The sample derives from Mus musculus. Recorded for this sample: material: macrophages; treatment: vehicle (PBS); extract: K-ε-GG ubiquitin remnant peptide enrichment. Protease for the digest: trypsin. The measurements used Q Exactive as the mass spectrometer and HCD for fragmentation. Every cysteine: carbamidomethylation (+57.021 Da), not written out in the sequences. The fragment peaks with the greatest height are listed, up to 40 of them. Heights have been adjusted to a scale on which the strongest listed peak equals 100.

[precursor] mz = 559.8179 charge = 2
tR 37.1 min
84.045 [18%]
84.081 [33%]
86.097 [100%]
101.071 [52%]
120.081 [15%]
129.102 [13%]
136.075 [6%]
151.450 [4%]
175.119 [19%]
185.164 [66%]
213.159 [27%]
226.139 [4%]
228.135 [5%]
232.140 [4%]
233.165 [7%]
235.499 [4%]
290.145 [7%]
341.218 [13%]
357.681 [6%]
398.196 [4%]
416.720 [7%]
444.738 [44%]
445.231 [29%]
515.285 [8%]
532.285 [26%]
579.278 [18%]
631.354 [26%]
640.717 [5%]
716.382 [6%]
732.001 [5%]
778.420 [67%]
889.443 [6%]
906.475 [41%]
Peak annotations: imm. Q-NH3 at 84.045; imm. L/I at 86.097; imm. Q at 101.071; imm. F at 120.081; y1 at 175.119; a2 at 185.164; b2 at 213.159; internal VQ at 228.135; y2 at 290.145; b3 at 341.218; y6-H2O 2+ at 444.738; y6-NH3 2+ at 445.231; y3 at 532.285; y4 at 631.354; y5 at 778.420; y6-NH3 at 889.443; y6 at 906.475
Candidates, best first:
* LVQFVK[GG]DR | secure
PTMs: a diglycine remnant of ubiquitin on K6
Formula: C50H83N15O14
Monoisotopic mass: 1117.6244 Da
Mass error: -2.8 ppm
Intensity explained: 81%
Measured neutral mass: 1117.621 Da